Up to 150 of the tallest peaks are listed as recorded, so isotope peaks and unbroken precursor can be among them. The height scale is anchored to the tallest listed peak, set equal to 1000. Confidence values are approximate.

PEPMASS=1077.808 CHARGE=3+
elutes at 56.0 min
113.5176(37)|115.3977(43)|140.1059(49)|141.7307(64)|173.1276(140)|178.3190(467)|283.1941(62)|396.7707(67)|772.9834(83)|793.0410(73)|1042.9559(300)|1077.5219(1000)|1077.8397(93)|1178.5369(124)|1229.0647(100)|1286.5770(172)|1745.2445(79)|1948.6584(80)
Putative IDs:
1. TVETNDDTGTLPGDEHLDQNAFDHPAMYK: low, 60%
Measured neutral mass: 3230.402 Da
Marked peaks: y18^2 = 1042.9559, y23^2 = 1286.5770, a2 = 173.1276, y21^2 = 1178.5369, y22^2 = 1229.0647

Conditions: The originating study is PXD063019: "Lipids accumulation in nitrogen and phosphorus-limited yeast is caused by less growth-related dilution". Species in the dataset: Yarrowia lipolytica and Rhodotorula toruloides. Sample conditions: strain: IFO0880; material: cells; method: label-free data-dependent acquisition, Orbitrap Fusion Lumos. Proteins were proteolysed with trypsin. Dissociation method: HCD.